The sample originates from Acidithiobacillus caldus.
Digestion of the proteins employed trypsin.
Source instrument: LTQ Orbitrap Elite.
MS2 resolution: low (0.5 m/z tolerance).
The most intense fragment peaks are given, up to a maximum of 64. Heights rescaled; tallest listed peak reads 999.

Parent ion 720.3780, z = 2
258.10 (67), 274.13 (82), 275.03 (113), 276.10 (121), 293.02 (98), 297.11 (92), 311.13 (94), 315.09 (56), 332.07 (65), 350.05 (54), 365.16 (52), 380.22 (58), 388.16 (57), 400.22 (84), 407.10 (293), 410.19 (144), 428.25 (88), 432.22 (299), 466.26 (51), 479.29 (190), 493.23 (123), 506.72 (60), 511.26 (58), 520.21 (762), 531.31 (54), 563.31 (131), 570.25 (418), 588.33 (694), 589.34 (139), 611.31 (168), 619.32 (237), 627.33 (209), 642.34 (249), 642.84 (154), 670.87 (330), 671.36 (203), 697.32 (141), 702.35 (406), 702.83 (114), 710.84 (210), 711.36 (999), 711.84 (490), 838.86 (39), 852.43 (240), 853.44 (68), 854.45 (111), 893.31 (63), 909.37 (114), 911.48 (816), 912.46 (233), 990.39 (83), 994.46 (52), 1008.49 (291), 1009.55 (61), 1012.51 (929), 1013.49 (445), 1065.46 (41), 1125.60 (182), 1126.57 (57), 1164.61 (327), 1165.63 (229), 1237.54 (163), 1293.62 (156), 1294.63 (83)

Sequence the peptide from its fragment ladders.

The 2+ precursor ion, m/z 720.3780, has neutral mass 1438.741 Da.

Starting from water plus a proton (19.018), the y series reads from the C-terminus:
y2 276.10: +257.08 = a gap that could be A + W, or C(+57.02) + P, or E + K/Q, or R + T
y ion 432.22: +156.12 = a gap that could be R, or G + V
y ion 531.31: +99.09 = V
y ion 588.33: +57.02 = G
y ion 854.45: +266.12 = a gap that could be E + H
y ion 911.48: +57.03 = G
y ion 1012.51: +101.03 = T
y ion 1125.60: +113.09 = L/I
MH+ minus the last y ion: 314.15 = a gap that could be K/Q + W

The b ions, taken from the N-terminus, build up from a proton (1.007):
b ion 315.09: +314.08 = a gap that could be K/Q + W
b ion 428.25: +113.16 = L/I
b ion 852.43: +424.18 = a gap, not read here
b ion 909.37: +56.94 = G
b ion 1008.49: +99.12 = V
b ion 1065.46: +56.97 = G
b ion 1164.61: +99.15 = V
b ion 1293.62: +129.01 = E
Beyond the last b ion, up to the whole peptide (MH+, less water): 128.12 = K/Q

Putting the steps together: (314.08 Da)LTG(266.12 Da)GVGVE(K/Q). This is not a full sequence. L stands for leucine or isoleucine, which have the same mass.

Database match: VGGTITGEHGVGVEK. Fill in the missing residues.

Gap 314.08 -> VGGT (314.159)
Gap 266.12 -> EH (266.102)
Total: 1438.742 Da calculated, 1438.741 Da from the precursor.

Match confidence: 0.99
Assignments:
m/z 258.10: y2-18
m/z 276.10: y2
m/z 297.11: b4-18
m/z 315.09: b4
m/z 400.22: a5
m/z 410.19: b5-18
m/z 428.25: b5
m/z 432.22: y4
m/z 506.72: y10^2
m/z 511.26: b6-18
m/z 531.31: y5
m/z 563.31: y11^2
m/z 588.33: y6
m/z 589.34: y6 13C
m/z 642.34: y13^2
m/z 670.87: y14^2
m/z 697.32: b8-18
m/z 711.36: precursor-18^2
m/z 852.43: b9
m/z 853.44: b9 13C
m/z 854.45: y8
m/z 893.31: y9-18
m/z 909.37: b10
m/z 911.48: y9
m/z 912.46: y9 13C
m/z 994.46: y10-18
m/z 1008.49: b11
m/z 1009.55: b11 13C
m/z 1012.51: y10
m/z 1013.49: y10 13C
m/z 1065.46: b12
m/z 1125.60: y11
m/z 1126.57: y11 13C
m/z 1164.61: b13
m/z 1165.63: b13 13C
m/z 1293.62: b14
m/z 1294.63: b14 13C